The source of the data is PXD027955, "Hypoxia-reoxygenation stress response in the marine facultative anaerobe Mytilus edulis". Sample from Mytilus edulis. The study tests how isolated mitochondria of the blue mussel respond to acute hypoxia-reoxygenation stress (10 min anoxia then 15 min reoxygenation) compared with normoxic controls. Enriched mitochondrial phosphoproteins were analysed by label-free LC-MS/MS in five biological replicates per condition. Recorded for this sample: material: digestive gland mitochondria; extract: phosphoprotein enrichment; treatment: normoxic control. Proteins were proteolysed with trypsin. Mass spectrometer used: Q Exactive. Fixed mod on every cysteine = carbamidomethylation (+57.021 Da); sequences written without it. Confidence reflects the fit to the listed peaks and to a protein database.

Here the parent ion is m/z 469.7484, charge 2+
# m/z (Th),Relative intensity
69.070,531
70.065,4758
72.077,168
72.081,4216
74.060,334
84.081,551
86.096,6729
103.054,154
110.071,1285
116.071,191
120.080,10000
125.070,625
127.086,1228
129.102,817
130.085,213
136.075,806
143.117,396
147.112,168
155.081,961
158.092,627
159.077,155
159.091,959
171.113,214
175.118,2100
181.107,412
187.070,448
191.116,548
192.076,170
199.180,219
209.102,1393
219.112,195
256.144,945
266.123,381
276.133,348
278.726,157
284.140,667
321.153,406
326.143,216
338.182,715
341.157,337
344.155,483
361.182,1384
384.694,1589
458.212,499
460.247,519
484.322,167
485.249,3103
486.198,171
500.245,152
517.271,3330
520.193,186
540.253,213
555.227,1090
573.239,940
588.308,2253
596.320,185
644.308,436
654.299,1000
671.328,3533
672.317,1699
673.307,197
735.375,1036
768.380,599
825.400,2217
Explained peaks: y1 at 175.118, y2 at 338.182, y3 at 485.249, y4 at 671.328, y5 at 768.380, y5++ at 384.694, y6 at 825.400, b2 at 171.113, y1-NH3 at 158.092, y2-NH3 at 321.153, y4-NH3 at 654.299, a2 at 143.117, int. GP-CO at 127.086, int. GP at 155.081, int. PW-CO at 256.144, int. PW at 284.140, int. GPW at 341.157, imm P at 70.065, imm L/I at 86.096, imm F at 120.080, imm Y at 136.075, imm W at 159.091
Putative peptide: IGPWFYR [99%]
Molecular formula: C48H63N11O9 | Calculated mass: 937.4810 Da | Error: +1.3 ppm | Share of listed intensity explained: 60% | Bonds covered: 6 of 6